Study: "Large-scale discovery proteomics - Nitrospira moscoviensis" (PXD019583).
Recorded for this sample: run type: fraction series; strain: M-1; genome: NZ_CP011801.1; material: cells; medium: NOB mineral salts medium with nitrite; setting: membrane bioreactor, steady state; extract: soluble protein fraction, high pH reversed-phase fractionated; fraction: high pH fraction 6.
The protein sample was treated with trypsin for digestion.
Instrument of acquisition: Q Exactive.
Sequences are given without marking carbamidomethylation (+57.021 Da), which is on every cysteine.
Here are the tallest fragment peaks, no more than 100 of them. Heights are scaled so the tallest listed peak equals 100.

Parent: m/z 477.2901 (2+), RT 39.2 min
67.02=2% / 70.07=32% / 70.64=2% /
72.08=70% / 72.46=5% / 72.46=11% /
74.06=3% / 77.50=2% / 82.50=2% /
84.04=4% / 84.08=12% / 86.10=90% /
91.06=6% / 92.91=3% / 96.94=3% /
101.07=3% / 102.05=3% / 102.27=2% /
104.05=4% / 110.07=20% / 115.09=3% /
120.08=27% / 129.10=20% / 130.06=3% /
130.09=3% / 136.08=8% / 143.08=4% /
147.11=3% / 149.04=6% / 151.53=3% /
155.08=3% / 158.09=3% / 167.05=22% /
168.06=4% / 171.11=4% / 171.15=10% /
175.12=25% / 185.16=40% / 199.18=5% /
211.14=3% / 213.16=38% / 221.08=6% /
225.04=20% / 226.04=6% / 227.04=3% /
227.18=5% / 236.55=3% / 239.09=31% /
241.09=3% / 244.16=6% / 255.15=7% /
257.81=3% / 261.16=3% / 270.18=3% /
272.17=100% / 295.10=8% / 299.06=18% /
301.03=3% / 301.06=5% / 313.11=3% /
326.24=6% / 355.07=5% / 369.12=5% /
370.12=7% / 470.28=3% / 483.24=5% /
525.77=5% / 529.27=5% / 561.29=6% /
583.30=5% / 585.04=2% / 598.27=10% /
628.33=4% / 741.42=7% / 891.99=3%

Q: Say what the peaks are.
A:
70.07,immonium P
72.08,immonium V
86.10,immonium L/I
115.09,AA-CO internal
143.08,AA internal
158.09,y1-NH3
171.11,VA internal
175.12,y1
185.16,a2
199.18,LL-CO internal
213.16,b2
227.18,LL internal
255.15,y2-NH3
272.17,y2
326.24,b3
529.27,y5
628.33,y6
741.42,y7

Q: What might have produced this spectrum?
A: VLLVAADPR, 0.99

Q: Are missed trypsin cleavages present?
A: No.

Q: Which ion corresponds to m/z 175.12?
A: m/z: 175.12 | Ion: y1 | Description: the last residue (R), charge 1+

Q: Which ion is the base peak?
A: The ion y2 accounts for m/z 272.17: the last 2 residues (PR), charge 1+.

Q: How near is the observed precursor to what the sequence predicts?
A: Calculated m/z 477.2926 implies an error of -5.2 ppm.